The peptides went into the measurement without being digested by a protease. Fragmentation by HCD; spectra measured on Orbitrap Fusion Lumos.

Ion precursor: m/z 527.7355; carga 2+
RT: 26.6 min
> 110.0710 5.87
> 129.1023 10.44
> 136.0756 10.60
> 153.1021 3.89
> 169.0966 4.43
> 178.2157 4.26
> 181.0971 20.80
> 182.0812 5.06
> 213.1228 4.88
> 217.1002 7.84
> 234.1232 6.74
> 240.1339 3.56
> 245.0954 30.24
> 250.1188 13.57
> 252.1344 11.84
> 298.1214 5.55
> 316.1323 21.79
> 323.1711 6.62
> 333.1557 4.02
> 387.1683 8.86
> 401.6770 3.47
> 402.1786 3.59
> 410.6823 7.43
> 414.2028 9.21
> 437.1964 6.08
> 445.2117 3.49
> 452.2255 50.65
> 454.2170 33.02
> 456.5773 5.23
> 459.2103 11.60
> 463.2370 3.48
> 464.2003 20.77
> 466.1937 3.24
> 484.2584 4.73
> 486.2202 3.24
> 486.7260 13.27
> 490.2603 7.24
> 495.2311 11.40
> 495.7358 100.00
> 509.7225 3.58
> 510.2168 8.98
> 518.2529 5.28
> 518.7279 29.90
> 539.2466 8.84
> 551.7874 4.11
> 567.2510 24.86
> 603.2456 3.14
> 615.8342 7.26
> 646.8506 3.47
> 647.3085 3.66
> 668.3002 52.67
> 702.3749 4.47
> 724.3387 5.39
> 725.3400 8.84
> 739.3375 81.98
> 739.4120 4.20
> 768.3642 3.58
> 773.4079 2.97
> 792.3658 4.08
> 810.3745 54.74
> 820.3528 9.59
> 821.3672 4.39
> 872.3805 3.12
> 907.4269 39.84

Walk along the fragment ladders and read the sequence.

Since the precursor at m/z 527.7355 has charge 2+, its neutral mass is 1053.456 Da.

y-ion series, C-terminus onward, starting at 19.018 (water plus a proton):
y1 182.0812: +163.0634 = Y
y3 452.2255: +270.1443 = a gap (could be N + R, in either order)
y4 567.2510: +115.0255 = D
y5 668.3002: +101.0492 = T
y6 739.3375: +71.0373 = A
y7 810.3745: +71.0370 = A
y8 907.4269: +97.0524 = P
What is left from the last y ion to MH+: 147.04 = M(+15.99)

b series | from N-terminus | start H+ (1.007):
b2 245.0954: +244.0881 = a gap (could be D + E, or M(+15.99) + P, in either order)
b3 316.1323: +71.0369 = A
b4 387.1683: +71.0360 = A
b6 603.2456: +216.0773 = a gap (could be C + L/I, or D + T, or E + S, in either order)
Interval from the last b ion to the full peptide (MH+ less H2O): 433.21 = a gap that this step does not resolve

Result: M[Oxidation]PAATD[gap 270.1443]Y, incomplete where a mass is shown.

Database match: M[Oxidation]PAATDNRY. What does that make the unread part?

270.1443: NR, 270.144 by calculation
The whole peptide comes to 1053.455 Da, against 1053.456 measured.

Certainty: near certain, 99%
Peak assignments: 136.0756 -> Y immonium, 169.0966 -> internal PA, 181.0971 -> b(2)-CH4SO, 182.0812 -> y(1), 217.1002 -> a(2), 240.1339 -> internal PAA, 245.0954 -> b(2), 252.1344 -> b(3)-CH4SO, 298.1214 -> b(3)-H2O, 316.1323 -> b(3), 323.1711 -> b(4)-CH4SO, 387.1683 -> b(4), 437.1964 -> b(8)++, 445.2117 -> y(8)-H2O++, 452.2255 -> y(3), 454.2170 -> y(8)++, 495.7358 -> precursor-CH4SO++, 518.7279 -> precursor-H2O++, 539.2466 -> b(6)-CH4SO, 567.2510 -> y(4), 603.2456 -> b(6), 668.3002 -> y(5), 739.3375 -> y(6), 792.3658 -> y(7)-H2O, 810.3745 -> y(7), 907.4269 -> y(8)